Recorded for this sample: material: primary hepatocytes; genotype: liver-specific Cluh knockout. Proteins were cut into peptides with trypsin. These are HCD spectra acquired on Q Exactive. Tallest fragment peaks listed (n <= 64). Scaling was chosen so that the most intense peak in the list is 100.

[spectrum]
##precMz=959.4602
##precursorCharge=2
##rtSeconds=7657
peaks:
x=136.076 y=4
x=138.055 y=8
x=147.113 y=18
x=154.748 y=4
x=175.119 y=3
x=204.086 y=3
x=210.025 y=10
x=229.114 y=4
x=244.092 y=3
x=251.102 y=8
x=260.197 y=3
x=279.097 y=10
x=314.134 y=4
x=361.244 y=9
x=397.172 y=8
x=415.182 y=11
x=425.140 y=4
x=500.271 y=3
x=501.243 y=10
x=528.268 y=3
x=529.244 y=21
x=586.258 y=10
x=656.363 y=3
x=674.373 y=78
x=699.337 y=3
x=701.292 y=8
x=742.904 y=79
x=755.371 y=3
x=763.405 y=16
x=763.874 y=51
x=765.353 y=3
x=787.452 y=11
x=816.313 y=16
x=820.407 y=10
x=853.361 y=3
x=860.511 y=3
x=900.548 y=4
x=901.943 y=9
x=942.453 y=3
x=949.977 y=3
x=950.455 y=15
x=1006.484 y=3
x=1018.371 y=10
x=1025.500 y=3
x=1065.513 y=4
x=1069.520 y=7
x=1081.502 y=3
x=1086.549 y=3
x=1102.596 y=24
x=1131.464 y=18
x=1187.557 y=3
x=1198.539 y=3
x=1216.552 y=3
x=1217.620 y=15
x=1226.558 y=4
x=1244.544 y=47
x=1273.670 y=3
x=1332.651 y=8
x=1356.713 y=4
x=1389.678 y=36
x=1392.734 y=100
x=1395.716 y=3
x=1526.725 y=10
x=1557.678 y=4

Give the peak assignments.
136.076 immonium Y
147.113 y1
251.102 a2
260.197 y2
279.097 b2
314.134 internal PTD
361.244 y3
415.182 internal PTDT
425.140 internal HGDN[Deamidated]
501.243 a4
528.268 internal PTDTI
529.244 b4
586.258 b5
656.363 y6-H2O
674.373 y6
701.292 b6
755.371 y14-NH3++
763.874 y14++
787.452 y7
816.313 b7
820.407 y15++
900.548 y8
901.943 y16++
950.455 prec-H2O++
1018.371 b9
1102.596 y10
1131.464 b10
1216.552 a11
1217.620 y11
1244.544 b11
1332.651 y12
1389.678 y13
1526.725 y14
1557.678 b14

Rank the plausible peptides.
DYLHGDN[Deamidated]SDIIPTDTIK
Confidence: near certain, 99%

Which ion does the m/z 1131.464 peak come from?
Ion: b10. m/z: 1131.464. Corresponds to the first 10 residues (DYLHGDNSDI), charge 1+.